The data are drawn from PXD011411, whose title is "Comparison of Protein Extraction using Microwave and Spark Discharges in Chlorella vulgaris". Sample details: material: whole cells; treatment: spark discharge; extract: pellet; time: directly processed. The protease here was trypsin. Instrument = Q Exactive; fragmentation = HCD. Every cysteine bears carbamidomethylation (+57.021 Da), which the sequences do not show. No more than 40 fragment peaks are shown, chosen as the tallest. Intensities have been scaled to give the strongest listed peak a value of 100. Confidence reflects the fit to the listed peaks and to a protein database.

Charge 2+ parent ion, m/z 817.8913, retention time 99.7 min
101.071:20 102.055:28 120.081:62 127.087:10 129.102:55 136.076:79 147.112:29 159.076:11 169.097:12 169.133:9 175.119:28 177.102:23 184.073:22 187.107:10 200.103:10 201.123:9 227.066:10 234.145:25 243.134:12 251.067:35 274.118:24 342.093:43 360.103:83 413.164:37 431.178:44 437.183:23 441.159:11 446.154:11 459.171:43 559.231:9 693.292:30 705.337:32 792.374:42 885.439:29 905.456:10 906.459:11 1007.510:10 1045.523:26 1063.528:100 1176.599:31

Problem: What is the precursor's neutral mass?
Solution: Take the m/z, subtract 1.00728, multiply what remains by 2, and you get 1633.768 Da.

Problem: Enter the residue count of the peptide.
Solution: Length: 16 residues.

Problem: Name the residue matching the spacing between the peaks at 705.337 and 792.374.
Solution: Peak-to-peak difference 87.037; matches serine (S), residue mass 87.032.

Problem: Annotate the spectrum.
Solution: a1 = 102.06, y1-H2O = 129.10, y1 = 147.11, int GT = 159.08, int LS = 201.12, b2-H2O = 227.07, y2 = 234.15, b3-H2O = 342.09, b3 = 360.10, a4 = 431.18, b4-H2O = 441.16, b4 = 459.17, y7 = 705.34, y8 = 792.37, y9 = 905.46, y9+i = 906.46, y11-H2O = 1045.52, y11 = 1063.53, y12 = 1176.60

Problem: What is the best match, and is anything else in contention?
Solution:
1. EDDVIGTLSGGEDISK (0.99)

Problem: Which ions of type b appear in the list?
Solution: b3 and b4.

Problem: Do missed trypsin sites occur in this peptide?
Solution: None.